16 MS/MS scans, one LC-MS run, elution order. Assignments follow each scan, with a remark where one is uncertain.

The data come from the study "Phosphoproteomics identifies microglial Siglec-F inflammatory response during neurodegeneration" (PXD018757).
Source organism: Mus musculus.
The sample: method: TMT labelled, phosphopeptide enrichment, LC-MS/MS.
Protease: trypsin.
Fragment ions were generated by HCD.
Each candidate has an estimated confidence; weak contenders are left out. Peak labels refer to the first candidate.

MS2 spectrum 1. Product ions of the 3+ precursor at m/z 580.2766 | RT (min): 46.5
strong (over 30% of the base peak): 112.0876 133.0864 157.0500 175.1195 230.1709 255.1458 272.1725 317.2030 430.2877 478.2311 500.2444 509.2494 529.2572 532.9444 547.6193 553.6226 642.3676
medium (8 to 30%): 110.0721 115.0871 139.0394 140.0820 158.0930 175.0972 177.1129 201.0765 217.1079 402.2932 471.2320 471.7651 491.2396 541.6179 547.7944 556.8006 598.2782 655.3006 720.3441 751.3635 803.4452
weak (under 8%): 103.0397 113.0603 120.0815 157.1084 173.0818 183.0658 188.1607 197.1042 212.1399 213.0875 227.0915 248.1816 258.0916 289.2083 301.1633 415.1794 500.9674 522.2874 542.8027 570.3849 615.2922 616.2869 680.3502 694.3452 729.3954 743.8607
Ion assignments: 112.0876 (imm. R-NH3) | 157.1084 (y1-H2O) | 158.0930 (y1-NH3) | 175.1195 (y1) | 213.0875 (int PD) | 230.1709 (whole tag) | 255.1458 (y2-NH3) | 258.0916 (int PC(cam)) | 272.1725 (y2) | 289.2083 (a1) | 301.1633 (int SGR) | 317.2030 (b1) | 402.2932 (a2) | 415.1794 (y3-NH3) | 430.2877 (b2) | 471.7651 (b7++) | 500.2444 (y9-H3PO4++) | 522.2874 (b8++) | 529.2572 (y4) | 547.6193 (prec-H3PO4+++) | 556.8006 (b9-H3PO4++) | 598.2782 (y5-H3PO4) | 642.3676 (b4) | 729.3954 (b5)
Top candidate: (tmt)-SLPDSGRTS(ph)PC(cam)PR, 90% or (tmt)-SLPDSGRT(ph)SPC(cam)PR, 5%

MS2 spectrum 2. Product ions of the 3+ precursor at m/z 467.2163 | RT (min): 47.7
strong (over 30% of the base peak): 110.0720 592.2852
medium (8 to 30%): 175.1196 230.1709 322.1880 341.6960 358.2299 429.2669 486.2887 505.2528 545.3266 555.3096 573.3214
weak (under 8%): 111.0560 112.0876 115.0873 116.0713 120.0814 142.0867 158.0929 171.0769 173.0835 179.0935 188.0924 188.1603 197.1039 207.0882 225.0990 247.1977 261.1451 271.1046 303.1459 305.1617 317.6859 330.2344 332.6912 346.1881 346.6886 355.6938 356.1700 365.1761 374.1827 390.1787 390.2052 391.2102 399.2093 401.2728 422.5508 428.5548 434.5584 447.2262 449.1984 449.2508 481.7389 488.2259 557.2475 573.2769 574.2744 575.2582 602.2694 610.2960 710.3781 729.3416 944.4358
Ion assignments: 110.0720 (imm. H) | 112.0876 (imm. R-NH3) | 120.0814 (imm. F) | 158.0929 (y1-NH3) | 175.1196 (y1) | 197.1039 (int SH-CO) | 207.0882 (int SH-H2O) | 225.0990 (int SH) | 230.1709 (whole tag) | 305.1617 (y2-NH3) | 322.1880 (y2) | 330.2344 (a1) | 346.6886 (b5-H2O++) | 355.6938 (b5++) | 358.2299 (b1) | 365.1761 (y6-H3PO4++) | 390.2052 (b6-H2O++) | 391.2102 (y3-H3PO4) | 399.2093 (b6++) | 401.2728 (a2) | 429.2669 (b2) | 434.5584 (prec-H3PO4+++) | 447.2262 (b7-H2O++) | 486.2887 (b3) | 505.2528 (y4-H3PO4) | 545.3266 (a4) | 555.3096 (b4-H2O) | 573.3214 (b4) | 592.2852 (y5-H3PO4) | 710.3781 (b5) | 729.3416 (y6-H3PO4) | 944.4358 (y9-H3PO4)
Top candidate: (tmt)-QAGSHSNS(ph)FR, 95%

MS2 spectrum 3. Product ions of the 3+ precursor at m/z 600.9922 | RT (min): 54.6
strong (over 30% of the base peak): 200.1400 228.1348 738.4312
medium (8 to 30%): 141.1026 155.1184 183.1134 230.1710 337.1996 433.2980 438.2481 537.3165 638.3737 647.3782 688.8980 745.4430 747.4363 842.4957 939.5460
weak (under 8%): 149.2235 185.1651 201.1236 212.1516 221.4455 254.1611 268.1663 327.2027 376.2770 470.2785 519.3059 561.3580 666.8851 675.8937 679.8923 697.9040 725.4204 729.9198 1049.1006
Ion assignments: 230.1710 (whole tag) | 376.2770 (y1) | 433.2980 (y2) | 561.3580 (y4) | 745.4430 (y6)
Top candidate: (ac)-AGPRPVVLS(ph)GPSGAGK(tmt), 75% or (ac)-AGPRPVVLSGPS(ph)GAGK(tmt), 15%

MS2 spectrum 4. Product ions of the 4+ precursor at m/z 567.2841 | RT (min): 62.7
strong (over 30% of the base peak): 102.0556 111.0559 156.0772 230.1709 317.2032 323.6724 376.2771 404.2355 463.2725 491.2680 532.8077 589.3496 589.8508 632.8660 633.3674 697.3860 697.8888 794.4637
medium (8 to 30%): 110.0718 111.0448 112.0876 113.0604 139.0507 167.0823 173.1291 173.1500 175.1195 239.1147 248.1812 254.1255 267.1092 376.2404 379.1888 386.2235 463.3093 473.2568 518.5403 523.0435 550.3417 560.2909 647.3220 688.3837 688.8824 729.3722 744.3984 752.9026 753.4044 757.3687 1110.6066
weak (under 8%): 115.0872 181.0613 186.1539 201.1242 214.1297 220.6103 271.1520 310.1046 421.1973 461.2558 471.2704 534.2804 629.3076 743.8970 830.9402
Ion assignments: 102.0556 (imm. E) | 112.0876 (imm. R-NH3) | 173.1291 (int SL-CO) | 201.1242 (int SL) | 230.1709 (whole tag) | 271.1520 (int NR) | 317.2032 (b1) | 376.2404 (a2) | 376.2771 (y1) | 386.2235 (b2-H2O) | 404.2355 (b2) | 463.2725 (a3) | 463.3093 (y2) | 471.2704 (int SLNR) | 473.2568 (b3-H2O) | 491.2680 (b3) | 532.8077 (y7++) | 550.3417 (y3) | 560.2909 (b4-H3PO4) | 589.3496 (y8++) | 589.8508 (y8++ 13C) | 632.8660 (y9++) | 633.3674 (y9++ 13C) | 647.3220 (b5-H3PO4) | 688.3837 (y10-H2O++) | 688.8824 (y10-H2O++ 13C) | 697.3860 (y10++) | 697.8888 (y10++ 13C) | 752.9026 (y11-NH3++) | 753.4044 (y11-NH3++ 13C) | 794.4637 (y5)
Top candidate: (tmt)-SSSS(ph)SQESLNRPFSSK(tmt), 55% or (tmt)-SSSSS(ph)QESLNRPFSSK(tmt), 35%

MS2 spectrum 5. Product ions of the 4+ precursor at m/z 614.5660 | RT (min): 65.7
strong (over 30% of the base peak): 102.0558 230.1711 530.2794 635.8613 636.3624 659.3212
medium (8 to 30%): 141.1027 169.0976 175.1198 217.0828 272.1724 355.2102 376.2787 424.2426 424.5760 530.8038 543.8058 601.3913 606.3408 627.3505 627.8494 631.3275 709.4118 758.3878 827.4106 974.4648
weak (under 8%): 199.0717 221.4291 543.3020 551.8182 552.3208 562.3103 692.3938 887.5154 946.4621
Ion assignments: 102.0558 (imm. E) | 141.1027 (int PA-CO) | 169.0976 (int PA) | 175.1198 (y1) | 199.0717 (int SE-H2O) | 217.0828 (int SE) | 230.1711 (whole tag) | 272.1724 (y2) | 355.2102 (y6++) | 530.2794 (b4) | 551.8182 (y10-H3PO4++) | 552.3208 (y10-H3PO4++ 13C) | 631.3275 (a5) | 635.8613 (y12-H3PO4++) | 636.3624 (y12-H3PO4++ 13C) | 659.3212 (b5) | 709.4118 (y6) | 758.3878 (b6) | 827.4106 (b7-H2O) | 974.4648 (b8)
Top candidate: (tmt)-GAGDEVSELPAPARS(ph)PPRSPR, 85%

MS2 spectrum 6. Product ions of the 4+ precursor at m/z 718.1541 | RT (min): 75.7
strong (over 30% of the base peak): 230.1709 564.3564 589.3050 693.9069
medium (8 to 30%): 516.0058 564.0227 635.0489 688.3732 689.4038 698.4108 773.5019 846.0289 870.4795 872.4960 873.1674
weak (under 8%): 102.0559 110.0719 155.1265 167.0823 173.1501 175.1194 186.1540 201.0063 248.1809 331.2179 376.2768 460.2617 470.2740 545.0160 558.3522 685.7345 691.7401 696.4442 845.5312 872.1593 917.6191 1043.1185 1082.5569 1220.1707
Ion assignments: 102.0559 (imm. E) | 230.1709 (whole tag) | 331.2179 (b1) | 376.2768 (y1) | 460.2617 (b2) | 516.0058 (y8+++) | 545.0160 (y9+++) | 564.0227 (y10+++) | 564.3564 (y10+++ 13C) | 589.3050 (b3) | 688.3732 (b4) | 773.5019 (y8++) | 845.5312 (y10++) | 846.0289 (y10++ 13C) | 870.4795 (b6-H3PO4) | 917.6191 (y4) | 1082.5569 (b8-H3PO4)
Top candidate: (tmt)-TEEVLS(ph)PDGSPSK(tmt)SPSK(tmt)K(tmt), 98%

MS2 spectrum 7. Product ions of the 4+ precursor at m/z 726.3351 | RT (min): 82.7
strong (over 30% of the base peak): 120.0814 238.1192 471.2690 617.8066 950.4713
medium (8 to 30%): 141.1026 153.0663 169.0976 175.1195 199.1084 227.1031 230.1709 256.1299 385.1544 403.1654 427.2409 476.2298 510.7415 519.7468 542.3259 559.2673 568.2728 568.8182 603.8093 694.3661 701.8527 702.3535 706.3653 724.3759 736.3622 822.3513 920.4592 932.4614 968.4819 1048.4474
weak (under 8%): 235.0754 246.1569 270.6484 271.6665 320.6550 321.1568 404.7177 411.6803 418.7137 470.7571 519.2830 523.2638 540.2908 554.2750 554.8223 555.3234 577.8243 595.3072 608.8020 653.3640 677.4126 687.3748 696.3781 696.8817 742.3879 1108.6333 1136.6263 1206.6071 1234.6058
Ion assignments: 120.0814 (imm. F) | 141.1026 (int PA-CO) | 169.0976 (int PA) | 175.1195 (y1) | 199.1084 (int PE-CO) | 227.1031 (int PE) | 230.1709 (whole tag) | 235.0754 (int SM(ox)) | 238.1192 (int PAS-H2O) | 246.1569 (y2) | 256.1299 (int PAS) | 270.6484 (y6-H3PO4++) | 271.6665 (b3-H3PO4++) | 320.6550 (b3++) | 403.1654 (y8-NH3++) | 411.6803 (y8++) | 418.7137 (b5++) | 427.2409 (b6-H3PO4++) | 470.7571 (b7-H3PO4++) | 471.2690 (y5) | 476.2298 (b6++) | 510.7415 (b7-H2O++) | 519.2830 (b8-H3PO4++) | 519.7468 (b7++) | 540.2908 (y6-H3PO4) | 542.3259 (b3-H3PO4) | 559.2673 (b8-H2O++) | 568.2728 (b8++) | 568.8182 (b9-H3PO4++) | 595.3072 (int PVDSPV) | 608.8020 (b9-H2O++) | 617.8066 (b9++) | 696.3781 (b12-H3PO4++) | 696.8817 (b12-H3PO4++ 13C) | 701.8527 (b11++) | 702.3535 (b11++ 13C) | 724.3759 (y8-H3PO4) | 736.3622 (b12-H2O++) | 822.3513 (y8) | 950.4713 (y10-H3PO4) | 1048.4474 (y10) | 1136.6263 (b9-H3PO4) | 1206.6071 (a9) | 1234.6058 (b9)
Top candidate: (tmt)-SRS(ph)PVDSPVPASM(ox)FAPEPSS(ph)PGAAR, 80% or (tmt)-S(ph)RSPVDSPVPASM(ox)FAPEPSS(ph)PGAAR, 15%

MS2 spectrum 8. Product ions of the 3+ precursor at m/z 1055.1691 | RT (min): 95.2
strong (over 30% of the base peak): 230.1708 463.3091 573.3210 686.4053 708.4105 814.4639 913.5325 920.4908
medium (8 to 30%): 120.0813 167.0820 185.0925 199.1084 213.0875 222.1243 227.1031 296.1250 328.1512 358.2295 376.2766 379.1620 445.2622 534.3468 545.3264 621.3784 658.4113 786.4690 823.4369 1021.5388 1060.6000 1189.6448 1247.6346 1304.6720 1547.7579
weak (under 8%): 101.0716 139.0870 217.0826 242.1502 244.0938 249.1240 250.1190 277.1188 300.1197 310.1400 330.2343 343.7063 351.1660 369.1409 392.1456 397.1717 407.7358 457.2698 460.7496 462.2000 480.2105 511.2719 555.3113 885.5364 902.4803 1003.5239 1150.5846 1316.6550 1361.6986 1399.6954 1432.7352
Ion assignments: 101.0716 (imm. Q) | 120.0813 (imm. F) | 185.0925 (int PD-CO) | 199.1084 (int TP) | 213.0875 (int PD) | 217.0826 (int DT) | 227.1031 (int PE) | 230.1708 (whole tag) | 242.1502 (int QI) | 244.0938 (int DGA) | 249.1240 (int FE-CO) | 277.1188 (int FE) | 300.1197 (int PDS) | 310.1400 (int PET-H2O) | 328.1512 (int PET) | 330.2343 (a1) | 358.2295 (b1) | 376.2766 (y1) | 392.1456 (int FED) | 445.2622 (b2) | 460.7496 (y7++) | 463.3091 (y2) | 511.2719 (y8++) | 534.3468 (y3) | 545.3264 (a3) | 555.3113 (b3-H2O) | 573.3210 (b3) | 621.3784 (y4) | 658.4113 (a4) | 686.4053 (b4) | 708.4105 (y5) | 786.4690 (a5) | 814.4639 (b5) | 823.4369 (y6) | 885.5364 (a6) | 902.4803 (y7-H2O) | 913.5325 (b6) | 920.4908 (y7) | 1003.5239 (y8-H2O) | 1021.5388 (y8) | 1060.6000 (b7) | 1150.5846 (y9) | 1189.6448 (b8) | 1247.6346 (y10) | 1304.6720 (b9) | 1316.6550 (y11-H3PO4) | 1361.6986 (b10) | 1432.7352 (b11) | 1547.7579 (b12)
Top candidate: (tmt)-QSQIQVFEDGADTTS(ph)PETPDSSASK(tmt), 90%

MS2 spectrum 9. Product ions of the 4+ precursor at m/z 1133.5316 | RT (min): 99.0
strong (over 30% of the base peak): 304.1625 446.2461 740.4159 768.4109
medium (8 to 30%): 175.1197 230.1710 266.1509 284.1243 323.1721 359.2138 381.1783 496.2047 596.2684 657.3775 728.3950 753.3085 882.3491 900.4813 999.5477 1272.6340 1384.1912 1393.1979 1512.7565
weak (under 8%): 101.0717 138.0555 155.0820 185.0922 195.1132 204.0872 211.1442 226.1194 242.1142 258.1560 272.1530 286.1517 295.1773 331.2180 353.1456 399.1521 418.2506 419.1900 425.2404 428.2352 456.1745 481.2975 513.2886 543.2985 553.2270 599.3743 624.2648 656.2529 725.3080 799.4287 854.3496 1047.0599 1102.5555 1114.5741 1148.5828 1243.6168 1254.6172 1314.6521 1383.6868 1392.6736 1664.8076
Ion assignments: 101.0717 (imm. Q) | 155.0820 (int PG) | 175.1197 (y1) | 185.0922 (int SP) | 195.1132 (int PP) | 211.1442 (int PL) | 226.1194 (int PQ) | 230.1710 (whole tag) | 242.1142 (int PGS) | 266.1509 (int PPA) | 284.1243 (int PAD) | 286.1517 (y2-H2O) | 304.1625 (y2) | 323.1721 (int PPQ) | 331.2180 (a1) | 359.2138 (b1) | 381.1783 (int PPAD) | 399.1521 (int PADD) | 418.2506 (a2) | 419.1900 (y3) | 425.2404 (int PLVD) | 428.2352 (b2-H2O) | 446.2461 (b2) | 456.1745 (int PADDG) | 496.2047 (int PPADD) | 543.2985 (b3) | 553.2270 (int PPADDG) | 728.3950 (y6) | 740.4159 (a5) | 768.4109 (b5) | 799.4287 (y7) | 900.4813 (y8) | 999.5477 (y9) | 1114.5741 (y10) | 1148.5828 (b9) | 1243.6168 (y11) | 1314.6521 (y12) | 1512.7565 (y14)
Top candidate: (tmt)-ESPPQPPADDGAEEPGSETSDAK(tmt)ST(ph)PTAEDVTAPLVDER, 40% or (tmt)-ESPPQPPADDGAEEPGSETSDAK(tmt)S(ph)TPTAEDVTAPLVDER, 15% or (tmt)-ESPPQPPADDGAEEPGSETS(ph)DAK(tmt)STPTAEDVTAPLVDER, 15% or (tmt)-ESPPQPPADDGAEEPGS(ph)ETSDAK(tmt)STPTAEDVTAPLVDER, 15%

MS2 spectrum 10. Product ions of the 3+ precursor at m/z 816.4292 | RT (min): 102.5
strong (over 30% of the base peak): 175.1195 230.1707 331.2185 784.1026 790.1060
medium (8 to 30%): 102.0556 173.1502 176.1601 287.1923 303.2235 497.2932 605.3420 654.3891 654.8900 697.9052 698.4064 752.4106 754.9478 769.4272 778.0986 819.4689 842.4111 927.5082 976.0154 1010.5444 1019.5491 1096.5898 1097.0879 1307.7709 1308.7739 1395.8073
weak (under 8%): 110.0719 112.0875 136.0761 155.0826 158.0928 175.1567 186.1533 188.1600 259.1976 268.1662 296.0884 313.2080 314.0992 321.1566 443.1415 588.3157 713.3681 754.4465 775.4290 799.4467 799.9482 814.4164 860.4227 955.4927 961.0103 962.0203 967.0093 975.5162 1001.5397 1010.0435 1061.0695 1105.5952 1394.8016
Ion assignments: 102.0556 (imm. E) | 112.0875 (imm. R-NH3) | 136.0761 (imm. Y) | 158.0928 (y1-NH3) | 175.1195 (y1) | 230.1707 (whole tag) | 268.1662 (int PGL) | 303.2235 (a1) | 321.1566 (y2-NH3) | 331.2185 (b1) | 497.2932 (b3-H3PO4) | 588.3157 (y5-NH3) | 605.3420 (y5) | 654.3891 (y9++) | 654.8900 (y9++ 13C) | 697.9052 (y10++) | 698.4064 (y10++ 13C) | 713.3681 (b5-H3PO4) | 752.4106 (y6) | 754.4465 (y11++) | 799.4467 (b11-H3PO4++) | 799.9482 (b11-H3PO4++ 13C) | 842.4111 (b6-H3PO4) | 955.4927 (b7-H3PO4) | 1010.0435 (y16-H3PO4++) | 1307.7709 (y9) | 1308.7739 (y9 13C) | 1394.8016 (y10)
Top candidate: (tmt)-TPS(ph)SEEISPTK(tmt)FPGLYR, 65% or (tmt)-TPSS(ph)EEISPTK(tmt)FPGLYR, 30%

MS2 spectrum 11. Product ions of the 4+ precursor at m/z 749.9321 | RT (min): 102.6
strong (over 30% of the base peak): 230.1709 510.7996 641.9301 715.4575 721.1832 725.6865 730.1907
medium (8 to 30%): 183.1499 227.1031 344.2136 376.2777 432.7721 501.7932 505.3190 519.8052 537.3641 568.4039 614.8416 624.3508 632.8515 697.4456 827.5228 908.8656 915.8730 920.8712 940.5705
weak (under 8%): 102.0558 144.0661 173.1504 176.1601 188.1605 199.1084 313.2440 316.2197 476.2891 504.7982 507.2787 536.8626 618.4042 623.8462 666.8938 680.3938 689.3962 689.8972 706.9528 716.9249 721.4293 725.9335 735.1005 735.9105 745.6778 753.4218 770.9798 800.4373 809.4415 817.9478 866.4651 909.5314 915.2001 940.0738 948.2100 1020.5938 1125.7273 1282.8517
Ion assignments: 102.0558 (imm. E) | 230.1709 (whole tag) | 316.2197 (a1) | 344.2136 (b1) | 376.2777 (y1) | 432.7721 (b3++) | 476.2891 (b4++) | 505.3190 (y2) | 507.2787 (b2) | 510.7996 (b5-H3PO4++) | 536.8626 (y5++) | 568.4039 (int PIK(tmt)) | 618.4042 (y3) | 623.8462 (b7-H3PO4++) | 641.9301 (y7++) | 680.3938 (b8-H3PO4++) | 697.4456 (y4-H2O) | 715.4575 (y4) | 745.6778 (prec-NH3++++) | 940.0738 (y12++) | 1020.5938 (b5-H3PO4) | 1282.8517 (y7)
Top candidate: (tmt)-NYK(tmt)SS(ph)PEIQEPIK(tmt)PLEK(tmt), 95%

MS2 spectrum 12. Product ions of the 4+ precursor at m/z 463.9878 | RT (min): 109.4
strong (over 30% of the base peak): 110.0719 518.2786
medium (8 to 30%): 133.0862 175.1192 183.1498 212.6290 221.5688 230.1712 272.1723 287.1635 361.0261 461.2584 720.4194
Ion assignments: 110.0719 (imm. H) | 175.1192 (y1) | 230.1712 (whole tag) | 272.1723 (y2) | 461.2584 (b3) | 518.2786 (b4) | 720.4194 (y6)
Top candidate: (tmt)-SSGGTPLHS(ph)PLHTPR, 70% or (tmt)-SSGGT(ph)PLHSPLHTPR, 15%

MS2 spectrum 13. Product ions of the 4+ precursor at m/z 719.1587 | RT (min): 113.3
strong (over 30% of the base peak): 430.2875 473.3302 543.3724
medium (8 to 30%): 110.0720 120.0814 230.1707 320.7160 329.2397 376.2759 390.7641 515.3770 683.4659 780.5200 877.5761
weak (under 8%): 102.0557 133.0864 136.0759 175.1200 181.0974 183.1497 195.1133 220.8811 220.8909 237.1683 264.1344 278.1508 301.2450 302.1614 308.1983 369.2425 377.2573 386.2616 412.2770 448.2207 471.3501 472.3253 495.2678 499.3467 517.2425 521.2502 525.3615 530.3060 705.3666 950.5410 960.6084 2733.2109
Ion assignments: 110.0720 (imm. H) | 195.1133 (int PP) | 230.1707 (whole tag) | 237.1683 (y2++) | 301.2450 (a1) | 308.1983 (int IPP) | 329.2397 (b1) | 376.2759 (y1) | 390.7641 (y5++) | 412.2770 (b2-H2O) | 430.2875 (b2) | 473.3302 (y2) | 515.3770 (a3) | 525.3615 (b3-H2O) | 543.3724 (b3) | 683.4659 (y4) | 780.5200 (y5) | 877.5761 (y6) | 960.6084 (y7-H3PO4)
Top candidate: (tmt)-VTIPPPSSSVAISNHVT(ph)PPPIPK(tmt), 55% or (tmt)-VTIPPPSSSVAIS(ph)NHVTPPPIPK(tmt), 10% or (tmt)-VTIPPPSS(ph)SVAISNHVTPPPIPK(tmt), 10% or (tmt)-VTIPPPS(ph)SSVAISNHVTPPPIPK(tmt), 10%

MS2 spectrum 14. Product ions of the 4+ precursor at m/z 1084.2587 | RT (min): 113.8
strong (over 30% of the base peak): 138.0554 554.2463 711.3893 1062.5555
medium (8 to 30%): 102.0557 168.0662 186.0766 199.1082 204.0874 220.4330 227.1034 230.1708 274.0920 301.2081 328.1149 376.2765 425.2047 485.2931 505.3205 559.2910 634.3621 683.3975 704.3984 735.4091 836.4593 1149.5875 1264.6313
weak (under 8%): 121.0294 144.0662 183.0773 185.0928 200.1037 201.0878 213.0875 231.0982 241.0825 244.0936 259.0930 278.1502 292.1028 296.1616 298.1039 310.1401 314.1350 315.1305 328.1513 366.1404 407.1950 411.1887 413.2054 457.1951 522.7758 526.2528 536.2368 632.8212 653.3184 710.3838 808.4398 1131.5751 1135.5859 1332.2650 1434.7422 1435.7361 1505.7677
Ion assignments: 102.0557 (imm. E) | 183.0773 (int AE-H2O) | 185.0928 (int PS) | 199.1082 (int PT) | 200.1037 (int AQ) | 201.0878 (int AE) | 213.0875 (int PD) | 227.1034 (int PE) | 230.1708 (whole tag) | 231.0982 (int TE) | 241.0825 (int EE-H2O) | 244.0936 (int QD) | 259.0930 (int EE) | 278.1502 (int PPT-H2O) | 296.1616 (int PPT) | 301.2081 (b1) | 310.1401 (int PTE-H2O) | 314.1350 (int SPE) | 315.1305 (int AQD) | 328.1149 (int PDD) | 328.1513 (int PTE) | 376.2765 (y1) | 411.1887 (int PSPE) | 425.2047 (int EPPT) | 457.1951 (int PTEE) | 485.2931 (b3) | 505.3205 (y2) | 522.7758 (y7-H2O++) | 554.2463 (int PPTEE) | 634.3621 (y3) | 653.3184 (int PPTEEV) | 683.3975 (a5) | 711.3893 (b5) | 735.4091 (y4) | 808.4398 (b6) | 836.4593 (y5) | 1062.5555 (y7) | 1131.5751 (y8-H2O) | 1135.5859 (b9) | 1149.5875 (y8) | 1264.6313 (b10) | 1434.7422 (b12) | 1435.7361 (b12 13C) | 1505.7677 (b13)
Top candidate: (tmt)-APSPEPPTEEVAAETNST(ph)PDDLEAQDALSPETTEEK(tmt), 50% or (tmt)-APSPEPPTEEVAAETNS(ph)TPDDLEAQDALSPETTEEK(tmt), 20% or (tmt)-APSPEPPTEEVAAET(ph)NSTPDDLEAQDALSPETTEEK(tmt), 15%

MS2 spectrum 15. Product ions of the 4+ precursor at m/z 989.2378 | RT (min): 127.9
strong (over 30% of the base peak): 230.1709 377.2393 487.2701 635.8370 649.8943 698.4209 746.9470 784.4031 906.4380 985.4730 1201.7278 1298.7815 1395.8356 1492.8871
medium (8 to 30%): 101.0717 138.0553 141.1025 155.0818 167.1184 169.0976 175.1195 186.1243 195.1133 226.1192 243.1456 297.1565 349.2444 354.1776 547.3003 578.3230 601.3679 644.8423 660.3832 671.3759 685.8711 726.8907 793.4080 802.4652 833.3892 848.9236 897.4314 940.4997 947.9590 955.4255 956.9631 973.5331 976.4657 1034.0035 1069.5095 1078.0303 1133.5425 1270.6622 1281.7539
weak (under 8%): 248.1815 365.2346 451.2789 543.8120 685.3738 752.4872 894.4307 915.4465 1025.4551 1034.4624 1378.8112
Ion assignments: 101.0717 (imm. Q) | 141.1025 (int PA-CO) | 155.0818 (int GP) | 167.1184 (int PP-CO) | 169.0976 (int PA) | 175.1195 (y1) | 195.1133 (int PP) | 226.1192 (int QP) | 230.1709 (whole tag) | 297.1565 (int PAQ) | 349.2444 (a1) | 354.1776 (int GPAQ) | 365.2346 (b4++) | 377.2393 (b1) | 487.2701 (b6++) | 543.8120 (b7++) | 547.3003 (y5) | 578.3230 (b8-H3PO4++) | 601.3679 (y9++) | 635.8370 (b9-H3PO4++) | 649.8943 (y10++) | 660.3832 (y6) | 685.3738 (b10-H3PO4++) | 685.8711 (b10-H3PO4++ 13C) | 698.4209 (y11++) | 746.9470 (y12++) | 752.4872 (int PPSK(tmt)L) | 793.4080 (b12-H3PO4++) | 802.4652 (y13-NH3++) | 833.3892 (b12-H2O++) | 915.4465 (b14-H3PO4++) | 955.4255 (b14-H2O++) | 973.5331 (b6) | 1034.4624 (b16-H3PO4++) | 1201.7278 (y9) | 1270.6622 (b9-H3PO4) | 1281.7539 (y10-NH3) | 1298.7815 (y10) | 1378.8112 (y11-NH3) | 1395.8356 (y11) | 1492.8871 (y12)
Top candidate: (tmt)-FPVREDLS(ph)DVTDEDT(ph)GPAQPPPPSK(tmt)LPGAFR, 60% or (tmt)-FPVREDLS(ph)DVT(ph)DEDTGPAQPPPPSK(tmt)LPGAFR, 40%

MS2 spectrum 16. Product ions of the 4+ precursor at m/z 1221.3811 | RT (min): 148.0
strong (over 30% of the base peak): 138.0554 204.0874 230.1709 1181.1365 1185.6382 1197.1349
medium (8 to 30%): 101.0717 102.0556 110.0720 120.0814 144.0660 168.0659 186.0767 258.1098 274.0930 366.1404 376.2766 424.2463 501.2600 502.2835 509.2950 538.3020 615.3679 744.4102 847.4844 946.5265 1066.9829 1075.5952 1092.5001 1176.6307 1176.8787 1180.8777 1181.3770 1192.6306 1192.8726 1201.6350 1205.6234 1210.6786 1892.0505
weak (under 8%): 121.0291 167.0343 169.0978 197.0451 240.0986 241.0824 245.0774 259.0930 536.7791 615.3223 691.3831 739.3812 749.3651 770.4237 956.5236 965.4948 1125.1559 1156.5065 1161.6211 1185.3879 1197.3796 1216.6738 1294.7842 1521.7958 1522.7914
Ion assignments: 101.0717 (imm. Q) | 102.0556 (imm. E) | 110.0720 (imm. H) | 230.1709 (whole tag) | 376.2766 (y1) | 424.2463 (y5++) | 509.2950 (a3) | 538.3020 (y7++) | 691.3831 (y4) | 749.3651 (b5-CH4SO) | 770.4237 (y11++) | 847.4844 (y5) | 946.5265 (y15++) | 1075.5952 (y7) | 1092.5001 (b8-CH4SO) | 1125.1559 (y16++) | 1156.5065 (b8) | 1294.7842 (y19++) | 1892.0505 (y15)
Top candidate: (tmt)-GSYM(ox)EVEDNRS(ph)QVETEDLILK(tmt)PGVVHVIDIDRGEEK(tmt), 35% or (tmt)-GSY(ph)M(ox)EVEDNRSQVETEDLILK(tmt)PGVVHVIDIDRGEEK(tmt), 25% or (tmt)-GSYM(ox)EVEDNRSQVET(ph)EDLILK(tmt)PGVVHVIDIDRGEEK(tmt), 20% or (tmt)-GS(ph)YM(ox)EVEDNRSQVETEDLILK(tmt)PGVVHVIDIDRGEEK(tmt), 10%